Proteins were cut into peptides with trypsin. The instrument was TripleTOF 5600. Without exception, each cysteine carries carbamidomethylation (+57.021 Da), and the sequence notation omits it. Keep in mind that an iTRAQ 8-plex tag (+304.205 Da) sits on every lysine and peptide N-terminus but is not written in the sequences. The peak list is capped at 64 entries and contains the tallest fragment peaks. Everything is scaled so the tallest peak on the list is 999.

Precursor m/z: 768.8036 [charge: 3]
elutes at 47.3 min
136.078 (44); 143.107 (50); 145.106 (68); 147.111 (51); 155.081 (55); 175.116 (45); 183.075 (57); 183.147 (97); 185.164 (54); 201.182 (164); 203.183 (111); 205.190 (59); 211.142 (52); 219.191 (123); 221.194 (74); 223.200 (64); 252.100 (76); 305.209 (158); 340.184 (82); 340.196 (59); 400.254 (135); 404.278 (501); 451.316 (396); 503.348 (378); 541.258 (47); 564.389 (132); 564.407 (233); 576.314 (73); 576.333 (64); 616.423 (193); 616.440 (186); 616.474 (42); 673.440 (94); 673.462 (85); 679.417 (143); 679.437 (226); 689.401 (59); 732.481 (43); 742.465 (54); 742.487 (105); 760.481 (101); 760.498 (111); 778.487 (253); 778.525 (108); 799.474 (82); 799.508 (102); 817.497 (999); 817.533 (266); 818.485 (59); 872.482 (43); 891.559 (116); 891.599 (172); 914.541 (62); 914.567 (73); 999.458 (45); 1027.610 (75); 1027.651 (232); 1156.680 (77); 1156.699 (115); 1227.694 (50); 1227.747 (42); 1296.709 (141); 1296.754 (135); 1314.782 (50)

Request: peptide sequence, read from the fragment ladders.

Precursor neutral mass is 2303.389 Da (m/z 768.8036, charge state 3+).

y series (read from the C-terminus; start 19.018, water plus a proton):
y1 451.316: +432.298 = K(+304.21)
y2 564.407: +113.091 = L/I
y3 679.437: +115.030 = D
y4 778.487: +99.050 = V
From the last y ion to the intact peptide (MH+): 1525.91 = an unresolved gap

The b ladder begins at 1.007 (a proton) and is read from the N-terminus:
b1 404.278: +403.271 = V with the terminal +304.21
b2 503.348: +99.070 = V
b3 616.440: +113.092 = L/I
b4 673.462: +57.022 = G
b5 760.481: +87.019 = S
b6 817.497: +57.016 = G
b7 914.567: +97.070 = P
b8 1027.651: +113.084 = L/I
b9 1156.680: +129.029 = E

b 1156.680 plus y 778.487 differs from the neutral mass plus two protons by 370.24 = an unresolved gap

So far the sequence reads VVLGSGPLE[gap 370.24]VDLK, with masses in place of the unread parts. L stands for leucine or isoleucine, which have the same mass.

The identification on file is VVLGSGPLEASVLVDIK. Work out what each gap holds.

370.24: ASVL, 370.222 by calculation
The peptide's calculated mass is 2303.393 Da.

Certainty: 99%
Ions assigned: y1 (451.316), y2 (564.407), y3 (679.437), y4 (778.487), y5 (891.599), b1 (404.278), b2 (503.348), b3 (616.440), b4 (673.462), b5 (760.481), b6 (817.497), b7 (914.567), b8 (1027.651), b9 (1156.680), b10 (1227.747), b11 (1314.782), b5-18 (742.487), b6-18 (799.508), b11-18 (1296.754), int. GP (155.081)